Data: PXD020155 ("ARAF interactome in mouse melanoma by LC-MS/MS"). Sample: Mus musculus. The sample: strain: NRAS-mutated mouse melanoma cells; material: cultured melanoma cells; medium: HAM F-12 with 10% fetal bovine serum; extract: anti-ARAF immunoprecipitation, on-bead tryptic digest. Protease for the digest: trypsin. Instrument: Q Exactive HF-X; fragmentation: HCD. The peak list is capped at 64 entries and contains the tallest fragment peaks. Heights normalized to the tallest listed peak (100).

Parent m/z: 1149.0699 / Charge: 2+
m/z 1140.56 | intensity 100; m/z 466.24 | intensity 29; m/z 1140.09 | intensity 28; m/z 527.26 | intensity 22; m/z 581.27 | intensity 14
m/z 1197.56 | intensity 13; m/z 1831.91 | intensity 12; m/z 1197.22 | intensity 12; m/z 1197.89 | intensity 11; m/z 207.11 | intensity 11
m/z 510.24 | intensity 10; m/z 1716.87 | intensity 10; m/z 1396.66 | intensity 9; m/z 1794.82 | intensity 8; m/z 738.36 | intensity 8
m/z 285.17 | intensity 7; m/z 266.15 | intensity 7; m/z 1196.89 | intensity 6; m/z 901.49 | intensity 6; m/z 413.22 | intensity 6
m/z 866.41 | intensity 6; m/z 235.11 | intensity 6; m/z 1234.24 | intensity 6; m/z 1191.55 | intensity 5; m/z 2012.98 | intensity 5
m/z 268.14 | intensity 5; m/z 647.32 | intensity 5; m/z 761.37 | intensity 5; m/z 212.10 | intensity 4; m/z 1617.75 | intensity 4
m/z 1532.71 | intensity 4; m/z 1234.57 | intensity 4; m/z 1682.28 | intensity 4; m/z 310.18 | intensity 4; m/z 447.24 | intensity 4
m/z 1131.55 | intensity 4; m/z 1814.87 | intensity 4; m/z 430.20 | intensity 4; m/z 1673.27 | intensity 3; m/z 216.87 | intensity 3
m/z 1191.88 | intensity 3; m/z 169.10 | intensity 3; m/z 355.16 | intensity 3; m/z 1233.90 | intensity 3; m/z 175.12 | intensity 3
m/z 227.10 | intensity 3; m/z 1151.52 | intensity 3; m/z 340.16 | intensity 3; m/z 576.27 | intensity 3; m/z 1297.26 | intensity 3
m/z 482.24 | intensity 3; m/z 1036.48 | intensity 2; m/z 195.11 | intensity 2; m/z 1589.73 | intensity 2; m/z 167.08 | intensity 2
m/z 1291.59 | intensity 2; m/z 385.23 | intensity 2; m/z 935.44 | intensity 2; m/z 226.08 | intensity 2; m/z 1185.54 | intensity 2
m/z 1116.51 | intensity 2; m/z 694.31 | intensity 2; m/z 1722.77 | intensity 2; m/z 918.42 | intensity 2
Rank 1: QRPYSVAVPAFSQGLDDYGAR, probability 90%
Modified residues: none
Formula: C102H153N29O32
Precursor error: +0.7 ppm
Matched intensity: 48%
Organism: Mus musculus
Peak identities:
| m/z | ion |
|---|---|
| 169.10 | internal PA |
| 175.12 | y1 |
| 207.11 | internal FS-28 |
| 235.11 | internal FS |
| 268.14 | b2-17 |
| 285.17 | b2 |
| 466.24 | y4 |
| 581.27 | y5 |
| 866.41 | y8 |
| 901.49 | b8 |
| 1140.56 | parent-17^2+ |
| 1396.66 | y13 |
| 1716.87 | b16 |
| 1814.87 | b17-17 |
| 1831.91 | b17 |
| 2012.98 | y19 |